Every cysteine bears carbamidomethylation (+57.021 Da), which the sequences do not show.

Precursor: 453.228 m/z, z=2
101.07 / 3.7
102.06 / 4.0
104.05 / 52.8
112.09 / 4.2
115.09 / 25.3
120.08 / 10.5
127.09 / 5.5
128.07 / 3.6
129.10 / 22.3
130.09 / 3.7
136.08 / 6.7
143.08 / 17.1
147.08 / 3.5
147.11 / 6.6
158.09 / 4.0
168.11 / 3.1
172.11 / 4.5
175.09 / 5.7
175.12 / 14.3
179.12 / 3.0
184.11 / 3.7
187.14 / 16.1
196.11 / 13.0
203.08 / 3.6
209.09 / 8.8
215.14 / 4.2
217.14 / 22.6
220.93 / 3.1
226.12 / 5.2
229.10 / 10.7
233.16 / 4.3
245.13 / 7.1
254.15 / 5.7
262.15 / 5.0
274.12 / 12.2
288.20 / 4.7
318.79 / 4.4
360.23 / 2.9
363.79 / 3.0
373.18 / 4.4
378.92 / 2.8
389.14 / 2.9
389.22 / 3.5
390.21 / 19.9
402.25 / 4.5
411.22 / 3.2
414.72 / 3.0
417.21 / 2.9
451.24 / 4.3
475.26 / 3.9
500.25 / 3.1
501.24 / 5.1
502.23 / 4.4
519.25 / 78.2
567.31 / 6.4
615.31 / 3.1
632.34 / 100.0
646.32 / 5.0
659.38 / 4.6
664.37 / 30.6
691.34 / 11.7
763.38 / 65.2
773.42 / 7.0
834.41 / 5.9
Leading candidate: AAMLEQSR (99%)
Explained intensity: 64%
Cleavages seen: 7 of 7
Observed mass: 904.441 Da
Interpreted peaks:
m/z 101.07: Q immonium
m/z 102.06: E immonium
m/z 104.05: M immonium
m/z 112.09: R-NH3 immonium
m/z 115.09: a2
m/z 143.08: b2
m/z 158.09: y1-NH3
m/z 175.09: int(AM-CO)
m/z 175.12: y1
m/z 203.08: int(AM)
m/z 217.14: int(ML-CO)
m/z 245.13: int(ML)
m/z 262.15: y2
m/z 274.12: b3
m/z 373.18: y3-NH3
m/z 390.21: y3
m/z 501.24: y4-H2O
m/z 502.23: int(MLEQ)
m/z 519.25: y4
m/z 615.31: y5-NH3
m/z 632.34: y5
m/z 763.38: y6
m/z 834.41: y7

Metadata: Digestion enzyme: trypsin. The software merged each recognised isotope cluster into one peak at charge 1.